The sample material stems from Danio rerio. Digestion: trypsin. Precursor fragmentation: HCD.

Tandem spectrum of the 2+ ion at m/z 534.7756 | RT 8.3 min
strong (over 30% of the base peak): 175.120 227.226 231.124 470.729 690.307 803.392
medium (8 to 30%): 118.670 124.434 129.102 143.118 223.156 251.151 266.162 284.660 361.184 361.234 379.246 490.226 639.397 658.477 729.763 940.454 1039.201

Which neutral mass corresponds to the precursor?
Applying (m/z − 1.00728) × 2 yields 1067.537 Da.

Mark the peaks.
175.120 y1 +R, 361.184 y3 +AD, 490.226 y4 +E, 690.307 y6 +AE, 803.392 y7 +I, 940.454 y8 +H, 470.729 y8++, 266.162 b2 +KH, 379.246 b3 +I, 361.234 b3-H2O, 223.156 int(HI-CO), 251.151 int(HI)

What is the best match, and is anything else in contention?
KHIAEEADR, probability 99%

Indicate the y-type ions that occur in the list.
y1, y3, y4, y6, y7 and y8.

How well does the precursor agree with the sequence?
The deviation from the calculated m/z of 534.7753 is +0.6 ppm.

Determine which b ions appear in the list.
b2 and b3.